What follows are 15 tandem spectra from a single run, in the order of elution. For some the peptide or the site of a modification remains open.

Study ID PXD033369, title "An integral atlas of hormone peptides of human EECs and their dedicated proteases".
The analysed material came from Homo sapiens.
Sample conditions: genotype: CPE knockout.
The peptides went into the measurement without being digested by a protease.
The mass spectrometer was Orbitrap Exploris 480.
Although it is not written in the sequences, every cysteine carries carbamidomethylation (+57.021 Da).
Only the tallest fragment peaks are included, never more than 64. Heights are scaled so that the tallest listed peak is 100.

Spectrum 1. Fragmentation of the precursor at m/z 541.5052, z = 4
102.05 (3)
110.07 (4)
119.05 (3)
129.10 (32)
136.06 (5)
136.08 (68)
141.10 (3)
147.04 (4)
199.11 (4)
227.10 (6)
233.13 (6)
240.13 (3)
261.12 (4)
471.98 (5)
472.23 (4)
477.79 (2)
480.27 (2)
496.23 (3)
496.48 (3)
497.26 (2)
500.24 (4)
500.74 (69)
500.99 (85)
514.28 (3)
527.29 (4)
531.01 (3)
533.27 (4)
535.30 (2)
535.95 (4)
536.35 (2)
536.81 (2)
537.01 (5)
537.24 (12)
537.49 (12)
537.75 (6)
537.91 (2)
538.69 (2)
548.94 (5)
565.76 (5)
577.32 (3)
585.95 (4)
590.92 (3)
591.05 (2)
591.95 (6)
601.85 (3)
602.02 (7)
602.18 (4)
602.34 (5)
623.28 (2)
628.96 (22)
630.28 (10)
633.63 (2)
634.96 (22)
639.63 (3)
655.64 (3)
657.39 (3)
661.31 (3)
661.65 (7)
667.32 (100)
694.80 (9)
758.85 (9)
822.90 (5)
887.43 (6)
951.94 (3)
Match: YPEEKKEEEGSANRRPED [0.90]
Molecular formula: C89H139N27O36
Matched intensity: 71%
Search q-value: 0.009
Taxon: Homo sapiens
Residues whose order the peaks leave open: E9-D18
What each peak is:
y10^2+ 565.76
y11^2+ 630.28
y12^2+ 694.80
y13^2+ 758.85
y14^2+ 822.90
y14^3+ 548.94
y15^2+ 887.43
y15^3+ 591.95
y16^2+ 951.94
y16^3+ 634.96
y17^3+ 667.32
y17^4+ 500.74
b2 261.12
a2 233.13
prec-18^4+ 537.01
prec-17^4+ 537.24
int PE-28 199.11
int PE 227.10
imm E 102.05
imm Y 136.08
y17^4+ isotope 500.99
prec-17^4+ isotope 537.49

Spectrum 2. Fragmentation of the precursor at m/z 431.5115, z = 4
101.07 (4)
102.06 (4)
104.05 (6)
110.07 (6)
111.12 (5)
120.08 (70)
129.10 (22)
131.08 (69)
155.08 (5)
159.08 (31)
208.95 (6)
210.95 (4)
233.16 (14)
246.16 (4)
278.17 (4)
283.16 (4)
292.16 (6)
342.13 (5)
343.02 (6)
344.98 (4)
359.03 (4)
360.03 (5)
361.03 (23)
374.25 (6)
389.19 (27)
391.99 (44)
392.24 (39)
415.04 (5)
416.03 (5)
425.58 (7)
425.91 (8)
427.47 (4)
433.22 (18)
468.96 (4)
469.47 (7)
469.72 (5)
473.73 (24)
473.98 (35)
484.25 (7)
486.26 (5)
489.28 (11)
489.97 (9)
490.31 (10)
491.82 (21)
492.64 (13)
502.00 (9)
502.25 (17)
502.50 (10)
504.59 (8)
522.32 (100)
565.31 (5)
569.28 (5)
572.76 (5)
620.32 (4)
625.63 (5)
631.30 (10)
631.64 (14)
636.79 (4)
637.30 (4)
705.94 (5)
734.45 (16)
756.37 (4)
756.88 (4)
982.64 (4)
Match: SAPGGGSKVPQKKVKLAA [0.60]; or other [0.40]
What each peak is:
y9 982.64
y9^2+ 491.82
y14^2+ 705.94
y15^2+ 734.45
y15^3+ 489.97
y16^3+ 522.32
y16^4+ 391.99
b2 159.08
a2 131.08
imm Q 101.07
y16^4+ isotope 392.24
y15^3+ isotope 490.31

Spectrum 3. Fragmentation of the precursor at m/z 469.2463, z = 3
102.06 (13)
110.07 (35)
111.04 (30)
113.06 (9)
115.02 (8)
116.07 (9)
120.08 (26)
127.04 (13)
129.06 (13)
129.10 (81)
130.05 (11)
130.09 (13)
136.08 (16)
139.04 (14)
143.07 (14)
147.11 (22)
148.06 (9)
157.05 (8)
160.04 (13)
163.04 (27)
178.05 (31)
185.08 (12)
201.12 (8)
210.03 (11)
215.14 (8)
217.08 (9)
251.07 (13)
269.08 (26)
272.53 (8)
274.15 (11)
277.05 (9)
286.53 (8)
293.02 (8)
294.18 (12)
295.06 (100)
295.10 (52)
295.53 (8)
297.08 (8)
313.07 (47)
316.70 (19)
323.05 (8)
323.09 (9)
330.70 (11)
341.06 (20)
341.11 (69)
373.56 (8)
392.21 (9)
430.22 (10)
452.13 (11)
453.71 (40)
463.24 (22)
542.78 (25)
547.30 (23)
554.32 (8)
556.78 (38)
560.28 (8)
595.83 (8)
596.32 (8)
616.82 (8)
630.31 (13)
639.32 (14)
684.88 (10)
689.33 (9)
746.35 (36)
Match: RFKDLGEEHFK [0.99]
Molecular formula: C64H96N18O18
Matched intensity: 33%
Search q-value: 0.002
Taxon: Bos taurus
Residues whose order the peaks leave open: R1-D4, E8-H9
What each peak is:
y1 147.11
y2 294.18
y4 560.28
y5 689.33
y6 746.35
y7^2+ 430.22
b4 547.30
b4^2+ 274.15
b5^2+ 330.70
b9^2+ 556.78
b10^2+ 630.31
y1-18 129.10
y1-17 130.09
y9-18^2+ 542.78
prec-18^3+ 463.24
imm E 102.06
imm H 110.07
imm F 120.08

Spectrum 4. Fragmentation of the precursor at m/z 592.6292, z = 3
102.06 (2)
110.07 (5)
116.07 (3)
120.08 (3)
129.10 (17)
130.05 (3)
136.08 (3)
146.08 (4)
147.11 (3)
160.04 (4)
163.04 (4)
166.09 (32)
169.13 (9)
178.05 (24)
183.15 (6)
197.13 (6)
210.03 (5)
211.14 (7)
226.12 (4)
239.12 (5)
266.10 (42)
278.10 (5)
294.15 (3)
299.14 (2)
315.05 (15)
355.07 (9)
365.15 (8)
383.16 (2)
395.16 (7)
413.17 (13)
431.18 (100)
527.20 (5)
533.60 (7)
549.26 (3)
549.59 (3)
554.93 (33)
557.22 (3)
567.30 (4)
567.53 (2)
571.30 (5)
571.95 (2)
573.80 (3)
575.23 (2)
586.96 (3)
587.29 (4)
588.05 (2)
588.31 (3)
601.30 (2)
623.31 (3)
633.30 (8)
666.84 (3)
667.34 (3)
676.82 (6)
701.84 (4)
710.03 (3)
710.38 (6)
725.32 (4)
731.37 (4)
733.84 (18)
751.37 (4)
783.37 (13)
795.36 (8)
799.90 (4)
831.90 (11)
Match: LPVNSPMNKGDTEVM[Oxidation]K [0.99]
Molecular formula: C74H126N20O26S2
Matched intensity: 31%
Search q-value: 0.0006
Taxon: Homo sapiens
Residues whose order the peaks leave open: P6-K9, G10-D11, T12-V14
What each peak is:
y1 147.11
y2 294.15
y5 623.31
y7 795.36
y11^2+ 633.30
y12^2+ 676.82
y13^2+ 733.84
y14^2+ 783.37
y15^2+ 831.90
y15^3+ 554.93
b2 211.14
y1-18 129.10
y11-64^2+ 601.30
y13-64^2+ 701.84
y13-17^2+ 725.32
y14-64^2+ 751.37
y15-64^2+ 799.90
a2 183.15
prec-64^3+ 571.30
prec-17^3+ 586.96
imm E 102.06
prec-17^3+ isotope 587.29

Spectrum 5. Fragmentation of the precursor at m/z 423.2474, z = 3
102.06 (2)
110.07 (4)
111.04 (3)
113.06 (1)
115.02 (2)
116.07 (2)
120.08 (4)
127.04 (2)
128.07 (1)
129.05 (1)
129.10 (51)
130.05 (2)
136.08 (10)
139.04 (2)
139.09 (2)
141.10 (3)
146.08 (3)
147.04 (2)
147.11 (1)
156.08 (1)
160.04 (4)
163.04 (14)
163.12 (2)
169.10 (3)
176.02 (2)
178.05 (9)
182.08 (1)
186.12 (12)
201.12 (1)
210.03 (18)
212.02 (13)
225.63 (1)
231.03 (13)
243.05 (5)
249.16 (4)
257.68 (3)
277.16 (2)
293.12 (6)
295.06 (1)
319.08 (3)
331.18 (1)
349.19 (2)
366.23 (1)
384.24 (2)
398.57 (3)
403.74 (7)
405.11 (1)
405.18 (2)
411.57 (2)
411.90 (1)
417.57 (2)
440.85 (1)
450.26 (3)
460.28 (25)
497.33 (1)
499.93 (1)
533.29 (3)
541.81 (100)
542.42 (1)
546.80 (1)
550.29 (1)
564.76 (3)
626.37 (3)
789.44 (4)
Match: KGYLM[Oxidation]KRLVGS [0.85]; or other [0.15]
Molecular formula: C56H98N16O15S
Matched intensity: 45%
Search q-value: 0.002
Taxon: Homo sapiens
Residues whose order the peaks leave open: K1-G2, M5-S11
What each peak is:
y7^2+ 403.74
y8^2+ 460.28
y9^2+ 541.81
b2 186.12
b3 349.19
y7-17 789.44
y9-17^2+ 533.29
b2-17 169.10
b3-18 331.18
prec-17^3+ 417.57
int YL-28 249.16
int YL 277.16
imm Y 136.08

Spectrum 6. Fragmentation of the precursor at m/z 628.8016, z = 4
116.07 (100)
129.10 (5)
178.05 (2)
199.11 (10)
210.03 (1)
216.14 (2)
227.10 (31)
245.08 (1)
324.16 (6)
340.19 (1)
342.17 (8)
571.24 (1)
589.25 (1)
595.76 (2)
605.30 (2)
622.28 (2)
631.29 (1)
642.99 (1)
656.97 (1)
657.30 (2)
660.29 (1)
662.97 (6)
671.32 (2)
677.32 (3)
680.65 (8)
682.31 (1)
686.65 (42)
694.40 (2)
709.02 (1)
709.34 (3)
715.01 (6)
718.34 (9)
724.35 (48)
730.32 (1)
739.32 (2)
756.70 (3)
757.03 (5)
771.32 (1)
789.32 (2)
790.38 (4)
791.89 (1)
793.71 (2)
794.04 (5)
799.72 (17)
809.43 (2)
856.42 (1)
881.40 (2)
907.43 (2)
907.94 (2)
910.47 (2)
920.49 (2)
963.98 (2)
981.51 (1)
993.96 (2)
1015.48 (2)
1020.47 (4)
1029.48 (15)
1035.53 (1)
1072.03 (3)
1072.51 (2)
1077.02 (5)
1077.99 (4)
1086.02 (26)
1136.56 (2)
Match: EDSKEAEKSGEATDGARPQALPEP [0.99]
Molecular formula: C103H166N30O43
Matched intensity: 77%
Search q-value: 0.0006
Taxon: Homo sapiens
Residues whose order the peaks leave open: E1-D2, S3-E5, K8-E11, T13-D14, G15-R17, P18-Q19
What each peak is:
y1 116.07
y3 342.17
b2 245.08
b5 589.25
b6 660.29
b7 789.32
b11^2+ 595.76
b12^2+ 631.29
b14^2+ 739.32
b17^2+ 881.40
b19^2+ 993.96
b19^3+ 662.97
b20^2+ 1029.48
b20^3+ 686.65
b21^2+ 1086.02
b21^3+ 724.35
b22^3+ 756.70
b23^3+ 799.72
y2-18 227.10
y3-18 324.16
b5-18 571.24
b7-18 771.32
b12-18^2+ 622.28
b14-18^2+ 730.32
b20-18^2+ 1020.47
b21-18^2+ 1077.02
int SK 216.14
int LPE 340.19
b22^3+ isotope 757.03

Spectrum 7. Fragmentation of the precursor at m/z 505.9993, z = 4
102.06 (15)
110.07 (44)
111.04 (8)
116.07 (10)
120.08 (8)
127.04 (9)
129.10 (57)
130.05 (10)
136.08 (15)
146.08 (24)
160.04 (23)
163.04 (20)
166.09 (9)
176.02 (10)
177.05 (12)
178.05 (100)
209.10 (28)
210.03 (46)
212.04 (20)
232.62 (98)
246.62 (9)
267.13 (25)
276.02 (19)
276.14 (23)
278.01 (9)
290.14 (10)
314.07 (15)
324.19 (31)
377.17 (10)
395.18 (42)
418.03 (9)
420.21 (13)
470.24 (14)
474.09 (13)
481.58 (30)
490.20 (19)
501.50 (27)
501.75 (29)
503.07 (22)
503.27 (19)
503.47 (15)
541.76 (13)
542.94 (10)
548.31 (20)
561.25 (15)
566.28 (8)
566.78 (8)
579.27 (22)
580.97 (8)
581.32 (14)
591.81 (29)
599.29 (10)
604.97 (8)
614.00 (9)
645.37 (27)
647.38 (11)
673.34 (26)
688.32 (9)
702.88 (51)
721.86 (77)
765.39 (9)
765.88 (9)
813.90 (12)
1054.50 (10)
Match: HAWPSPYKDYEVKKEGS [0.99]
Molecular formula: C93H133N23O28
Matched intensity: 41%
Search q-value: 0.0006
Taxon: Homo sapiens
Residues whose order the peaks leave open: H1-A2, Y10-E11, K14-S17
What each peak is:
y4 420.21
y5 548.31
y6 647.38
y6^2+ 324.19
y8^2+ 470.24
y9 1054.50
y10^2+ 591.81
y11^2+ 673.34
y12^2+ 721.86
y12^3+ 481.58
y14^2+ 813.90
y14^3+ 542.94
y15^3+ 604.97
b2 209.10
b3 395.18
b4^2+ 246.62
b5 579.27
b5^2+ 290.14
b9^2+ 541.76
b3-18 377.17
b5-18 561.25
prec-18^4+ 501.50
prec-17^4+ 501.75
imm E 102.06
imm H 110.07
imm Y 136.08

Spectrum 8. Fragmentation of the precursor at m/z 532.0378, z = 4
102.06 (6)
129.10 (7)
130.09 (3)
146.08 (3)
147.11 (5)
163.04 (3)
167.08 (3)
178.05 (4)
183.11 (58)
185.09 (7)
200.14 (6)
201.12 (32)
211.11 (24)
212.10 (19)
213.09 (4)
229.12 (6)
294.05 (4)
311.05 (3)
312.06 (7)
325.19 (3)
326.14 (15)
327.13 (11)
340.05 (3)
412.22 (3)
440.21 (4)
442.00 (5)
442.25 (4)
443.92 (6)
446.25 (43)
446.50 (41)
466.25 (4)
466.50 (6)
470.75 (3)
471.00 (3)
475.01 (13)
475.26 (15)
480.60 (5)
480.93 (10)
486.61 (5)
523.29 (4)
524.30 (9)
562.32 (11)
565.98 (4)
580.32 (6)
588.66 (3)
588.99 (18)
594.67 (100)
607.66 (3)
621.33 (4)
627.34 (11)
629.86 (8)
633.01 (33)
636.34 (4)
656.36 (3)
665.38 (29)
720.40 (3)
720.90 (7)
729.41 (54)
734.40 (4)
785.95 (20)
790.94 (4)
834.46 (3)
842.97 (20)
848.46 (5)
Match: EVDPNIQAVRTQEKEQIK [0.99]
Molecular formula: C90H153N27O32
Matched intensity: 74%
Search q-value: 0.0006
Taxon: Homo sapiens
Residues whose order the peaks leave open: E1-V2, R10-I17
What each peak is:
y1 147.11
y9^2+ 580.32
y10^2+ 629.86
y11^2+ 665.38
y11^3+ 443.92
y12^2+ 729.41
y12^3+ 486.61
y13^2+ 785.95
y13^3+ 524.30
y14^2+ 842.97
y14^3+ 562.32
y15^3+ 594.67
y15^4+ 446.25
y16^3+ 633.01
y16^4+ 475.01
b2 229.12
y1-18 129.10
y1-17 130.09
y12-18^2+ 720.40
y12-17^2+ 720.90
y14-17^2+ 834.46
b2-18 211.11
b3-18 326.14
a1 102.06
a2 201.12
int DP-28 185.09
int PN 212.10
int DP 213.09
int PNI 325.19
int DPN 327.13
int DPNI 440.21
y15^4+ isotope 446.50
y16^4+ isotope 475.26

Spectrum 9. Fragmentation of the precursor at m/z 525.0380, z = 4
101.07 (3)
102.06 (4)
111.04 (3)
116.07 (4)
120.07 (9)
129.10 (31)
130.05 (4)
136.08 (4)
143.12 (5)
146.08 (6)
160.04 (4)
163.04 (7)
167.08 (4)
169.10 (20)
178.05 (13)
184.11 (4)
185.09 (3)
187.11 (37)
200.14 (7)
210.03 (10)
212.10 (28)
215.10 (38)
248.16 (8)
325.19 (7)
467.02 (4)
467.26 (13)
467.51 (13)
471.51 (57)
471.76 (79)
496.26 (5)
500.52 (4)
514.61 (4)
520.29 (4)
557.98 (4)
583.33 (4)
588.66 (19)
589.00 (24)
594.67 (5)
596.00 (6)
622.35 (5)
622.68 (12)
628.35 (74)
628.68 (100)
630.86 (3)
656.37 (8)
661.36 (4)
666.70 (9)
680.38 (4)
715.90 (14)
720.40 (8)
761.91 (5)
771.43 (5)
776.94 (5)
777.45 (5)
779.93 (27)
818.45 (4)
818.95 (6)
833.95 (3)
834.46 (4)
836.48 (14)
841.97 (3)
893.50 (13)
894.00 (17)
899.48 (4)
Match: VDPNIQAVRTQEKEQIKT [0.99]
Molecular formula: C89H153N27O31
Matched intensity: 62%
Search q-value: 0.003
Taxon: Homo sapiens
Residues whose order the peaks leave open: R9-I16
What each peak is:
y1 120.07
y2 248.16
y10^2+ 630.86
y11^2+ 680.38
y12^2+ 715.90
y13^2+ 779.93
y13^3+ 520.29
y14^2+ 836.48
y14^3+ 557.98
y15^2+ 893.50
y15^3+ 596.00
y16^3+ 628.35
y16^4+ 471.51
y17^3+ 666.70
b2 215.10
y1-18 102.06
y2-17^2+ 116.07
y13-17^2+ 771.43
a2 187.11
int PNI 325.19
imm Q 101.07
y16^4+ isotope 471.76
y16^3+ isotope 628.68
y15^2+ isotope 894.00

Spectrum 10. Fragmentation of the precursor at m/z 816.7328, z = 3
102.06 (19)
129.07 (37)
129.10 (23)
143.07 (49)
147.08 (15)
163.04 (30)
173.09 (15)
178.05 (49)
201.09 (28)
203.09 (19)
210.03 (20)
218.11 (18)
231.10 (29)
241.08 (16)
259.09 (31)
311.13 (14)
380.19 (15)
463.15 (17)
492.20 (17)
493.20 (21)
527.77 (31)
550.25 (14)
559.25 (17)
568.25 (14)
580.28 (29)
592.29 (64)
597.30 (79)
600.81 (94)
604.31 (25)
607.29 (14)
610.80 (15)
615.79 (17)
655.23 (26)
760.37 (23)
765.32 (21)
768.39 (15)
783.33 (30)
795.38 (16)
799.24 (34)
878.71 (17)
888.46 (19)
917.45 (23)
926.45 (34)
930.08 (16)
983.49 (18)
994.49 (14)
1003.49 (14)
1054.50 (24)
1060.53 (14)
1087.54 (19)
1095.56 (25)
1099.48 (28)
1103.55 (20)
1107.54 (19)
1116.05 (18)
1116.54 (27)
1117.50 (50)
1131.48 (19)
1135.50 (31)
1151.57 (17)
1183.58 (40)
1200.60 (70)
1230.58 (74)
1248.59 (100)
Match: EEATNTHPPASLPSQKYPGPQAE-[Amidated] [0.99]
Molecular formula: C106H162N30O37
Matched intensity: 67%
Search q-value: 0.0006
Taxon: Homo sapiens
Residues whose order the peaks leave open: A3-H7, P8-S11, S14-Q15, P18-G19, P20-Q21
What each peak is:
y1 147.08
y2 218.11
y6 597.30
y7 760.37
y8 888.46
y10 1103.55
y11 1200.60
y11^2+ 600.81
y21^2+ 1095.56
b2 259.09
b7 783.33
b11 1135.50
b11^2+ 568.25
b12 1248.59
b17^2+ 926.45
b19^2+ 1003.49
b21^2+ 1116.05
b22^2+ 1151.57
y1-18 129.07
y6-17 580.28
y11-17 1183.58
y11-17^2+ 592.29
b2-18 241.08
b7-18 765.32
b11-18 1117.50
b11-18^2+ 559.25
b12-18 1230.58
b12-18^2+ 615.79
b17-18^2+ 917.45
b19-18^2+ 994.49
b21-17^2+ 1107.54
a1 102.06
a2 231.10
int AT 173.09
int EA 201.09
int PGPQ 380.19
int PSQKY 604.31

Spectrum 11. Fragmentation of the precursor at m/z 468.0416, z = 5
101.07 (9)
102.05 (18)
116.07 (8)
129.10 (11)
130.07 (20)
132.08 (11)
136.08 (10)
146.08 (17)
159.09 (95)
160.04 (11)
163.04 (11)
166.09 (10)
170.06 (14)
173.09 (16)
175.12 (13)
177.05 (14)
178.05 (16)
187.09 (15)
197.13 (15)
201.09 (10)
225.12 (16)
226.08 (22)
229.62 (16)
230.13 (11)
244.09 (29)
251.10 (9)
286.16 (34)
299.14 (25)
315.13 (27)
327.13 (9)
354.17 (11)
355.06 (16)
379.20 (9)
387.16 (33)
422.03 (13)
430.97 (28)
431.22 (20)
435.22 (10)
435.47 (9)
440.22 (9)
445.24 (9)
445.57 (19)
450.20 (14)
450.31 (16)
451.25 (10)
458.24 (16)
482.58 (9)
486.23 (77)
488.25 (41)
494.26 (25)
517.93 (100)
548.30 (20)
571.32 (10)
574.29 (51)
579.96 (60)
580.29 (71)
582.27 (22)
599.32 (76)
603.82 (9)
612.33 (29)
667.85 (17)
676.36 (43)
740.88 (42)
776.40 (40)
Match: DDRVIWAEQQYEKERSKR [0.99]
Molecular formula: C100H158N32O33
Matched intensity: 56%
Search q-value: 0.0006
Taxon: Homo sapiens
Residues whose order the peaks leave open: Y11-K17
What each peak is:
y1 175.12
y8^2+ 548.30
y9^2+ 612.33
y10^2+ 676.36
y10^3+ 451.25
y11^2+ 740.88
y11^3+ 494.26
y12^2+ 776.40
y12^3+ 517.93
y13^3+ 579.96
y16^5+ 422.03
b3 387.16
b4 486.23
b5 599.32
y9-17^2+ 603.82
y10-17^2+ 667.85
a4 458.24
a5 571.32
int AE-28 173.09
int AE 201.09
imm Q 101.07
imm E 102.05
imm Y 136.08
imm W 159.09
y13^3+ isotope 580.29

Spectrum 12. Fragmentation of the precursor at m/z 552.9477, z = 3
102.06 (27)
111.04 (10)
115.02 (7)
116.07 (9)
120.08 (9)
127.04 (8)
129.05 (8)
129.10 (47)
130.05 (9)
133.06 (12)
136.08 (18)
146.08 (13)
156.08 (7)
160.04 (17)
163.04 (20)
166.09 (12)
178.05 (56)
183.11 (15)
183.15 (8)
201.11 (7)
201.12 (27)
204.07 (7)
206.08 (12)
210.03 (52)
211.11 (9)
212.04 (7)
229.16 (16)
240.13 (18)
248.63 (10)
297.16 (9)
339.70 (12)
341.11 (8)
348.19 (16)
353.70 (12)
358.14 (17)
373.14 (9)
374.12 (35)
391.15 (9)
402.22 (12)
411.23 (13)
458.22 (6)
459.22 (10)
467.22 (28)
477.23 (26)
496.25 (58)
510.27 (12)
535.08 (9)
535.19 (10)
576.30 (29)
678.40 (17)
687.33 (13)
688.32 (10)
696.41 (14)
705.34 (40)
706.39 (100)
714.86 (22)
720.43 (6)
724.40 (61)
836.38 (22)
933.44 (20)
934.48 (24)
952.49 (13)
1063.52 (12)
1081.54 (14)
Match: EVERPLPMEVEKNS [0.99]
Molecular formula: C70H117N19O25S
Matched intensity: 57%
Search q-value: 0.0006
Taxon: Homo sapiens
Residues whose order the peaks leave open: E1-V2, E3-L6, K12-S14
What each peak is:
y3 348.19
y4 477.23
y5 576.30
y6 705.34
y7 836.38
y8 933.44
y8^2+ 467.22
y12^2+ 714.86
b6 724.40
b7^2+ 411.23
b8 952.49
b9 1081.54
y3-17^2+ 166.09
y4-18 459.22
y6-18 687.33
y6-17 688.32
y8-18^2+ 458.22
b2-18 211.11
b4-18 496.25
b4-18^2+ 248.63
b5-18^2+ 297.16
b6-18 706.39
b6-18^2+ 353.70
b7-18^2+ 402.22
b8-18 934.48
b9-18 1063.52
a1 102.06
a2 201.12
a6 696.41
int PME 358.14

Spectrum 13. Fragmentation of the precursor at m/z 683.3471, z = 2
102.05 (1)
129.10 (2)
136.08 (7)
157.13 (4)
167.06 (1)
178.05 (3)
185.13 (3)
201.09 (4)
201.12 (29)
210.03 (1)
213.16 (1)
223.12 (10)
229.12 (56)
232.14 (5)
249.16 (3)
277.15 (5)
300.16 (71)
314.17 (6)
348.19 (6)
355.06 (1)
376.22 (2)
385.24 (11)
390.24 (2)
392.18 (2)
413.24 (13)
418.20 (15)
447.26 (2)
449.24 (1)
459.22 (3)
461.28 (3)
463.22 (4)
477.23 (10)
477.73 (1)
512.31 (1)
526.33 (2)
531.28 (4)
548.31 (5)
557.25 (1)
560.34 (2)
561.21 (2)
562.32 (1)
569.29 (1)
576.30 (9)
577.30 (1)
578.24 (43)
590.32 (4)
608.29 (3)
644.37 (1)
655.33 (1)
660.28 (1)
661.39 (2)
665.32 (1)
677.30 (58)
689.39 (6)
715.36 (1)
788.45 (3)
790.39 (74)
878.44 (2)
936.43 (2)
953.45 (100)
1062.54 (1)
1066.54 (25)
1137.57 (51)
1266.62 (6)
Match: VEALYLVCGERG [0.99]
Molecular formula: C59H96N16O19S
Matched intensity: 91%
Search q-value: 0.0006
Residues whose order the peaks leave open: G9-E10, R11-G12
What each peak is:
y2 232.14
y4 418.20
y5 578.24
y6 677.30
y7 790.39
y8 953.45
y8^2+ 477.23
y9 1066.54
y10 1137.57
y10^2+ 569.29
y11 1266.62
b2 229.12
b3 300.16
b4 413.24
b5 576.30
b6 689.39
b7 788.45
y5-17 561.21
y6-17 660.28
y8-17 936.43
a2 201.12
a4 385.24
a5 548.31
a6 661.39
int AL-28 157.13
int AL 185.13
int EA 201.09
int LV 213.16
int LY-28 249.16
int LY 277.15
int EAL 314.17
int ALY 348.19
int YLV 376.22
int LYL 390.24
int ALYL 461.28
imm E 102.05
imm Y 136.08

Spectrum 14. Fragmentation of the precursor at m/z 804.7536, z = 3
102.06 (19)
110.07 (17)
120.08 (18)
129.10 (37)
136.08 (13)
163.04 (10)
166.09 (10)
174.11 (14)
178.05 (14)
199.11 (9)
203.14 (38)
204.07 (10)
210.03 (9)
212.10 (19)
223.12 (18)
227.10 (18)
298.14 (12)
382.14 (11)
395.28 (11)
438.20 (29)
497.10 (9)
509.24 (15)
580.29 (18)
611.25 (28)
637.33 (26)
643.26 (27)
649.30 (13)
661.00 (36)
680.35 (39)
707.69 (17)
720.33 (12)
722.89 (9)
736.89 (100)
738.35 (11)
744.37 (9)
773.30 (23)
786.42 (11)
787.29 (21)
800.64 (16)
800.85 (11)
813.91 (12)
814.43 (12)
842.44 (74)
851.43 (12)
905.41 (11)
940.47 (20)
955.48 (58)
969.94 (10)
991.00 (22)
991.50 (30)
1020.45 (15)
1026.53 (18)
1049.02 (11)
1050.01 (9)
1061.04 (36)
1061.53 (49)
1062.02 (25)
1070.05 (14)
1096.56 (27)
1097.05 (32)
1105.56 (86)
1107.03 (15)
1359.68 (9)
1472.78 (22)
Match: KRQFVNEWAAEIPGGPEAASAIA [0.90]
Molecular formula: C108H166N30O33
Matched intensity: 58%
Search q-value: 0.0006
Taxon: Homo sapiens
Residues whose order the peaks leave open: K1-E11, P13-G14, P16-E17, I22-A23
What each peak is:
y2 203.14
y11 940.47
b11 1359.68
b11^2+ 680.35
b12 1472.78
b12^2+ 736.89
b14^2+ 813.91
b15^2+ 842.44
b17^2+ 955.48
b18^2+ 991.00
b19^2+ 1026.53
b20^2+ 1070.05
b21^2+ 1105.56
b20-18^2+ 1061.04
b20-17^2+ 1061.53
b21-18^2+ 1096.56
b21-17^2+ 1097.05
int PE-28 199.11
int PGG 212.10
int PE 227.10
int PEA 298.14
int PGGPE 438.20
int PGGPEA 509.24
imm E 102.06
imm F 120.08
b18^2+ isotope 991.50

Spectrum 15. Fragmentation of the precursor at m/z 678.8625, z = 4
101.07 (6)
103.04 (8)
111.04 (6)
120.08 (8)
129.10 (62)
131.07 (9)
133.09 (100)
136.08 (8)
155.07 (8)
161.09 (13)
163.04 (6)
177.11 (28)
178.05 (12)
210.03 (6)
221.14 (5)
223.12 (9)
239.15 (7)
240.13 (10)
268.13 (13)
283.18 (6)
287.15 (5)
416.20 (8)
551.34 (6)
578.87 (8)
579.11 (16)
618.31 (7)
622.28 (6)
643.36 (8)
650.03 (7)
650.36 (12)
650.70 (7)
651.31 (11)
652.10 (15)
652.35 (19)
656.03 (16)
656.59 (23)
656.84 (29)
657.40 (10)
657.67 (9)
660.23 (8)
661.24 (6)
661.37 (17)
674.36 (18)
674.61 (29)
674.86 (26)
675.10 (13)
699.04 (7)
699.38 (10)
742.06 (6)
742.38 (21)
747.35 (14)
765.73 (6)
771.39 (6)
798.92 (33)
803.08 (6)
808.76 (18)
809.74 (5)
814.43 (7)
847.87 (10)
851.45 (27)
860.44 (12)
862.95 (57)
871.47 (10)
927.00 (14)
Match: EELDRAQERLATALQKLEEAEKAA [0.90]
Molecular formula: C114H194N34O42
Matched intensity: 36%
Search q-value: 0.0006
Residues whose order the peaks leave open: E1-A13
What each peak is:
y2 161.09
y6 618.31
y7 747.35
y8 860.44
b13^2+ 742.38
b14^2+ 798.92
b15^2+ 862.95
b16^2+ 927.00
b17^3+ 656.03
b18^3+ 699.04
b19^3+ 742.06
b20^3+ 765.73
b21^3+ 808.76
b22^3+ 851.45
prec-18^4+ 674.36
prec-17^4+ 674.61
imm Q 101.07
prec-17^4+ isotope 674.86
b18^3+ isotope 699.38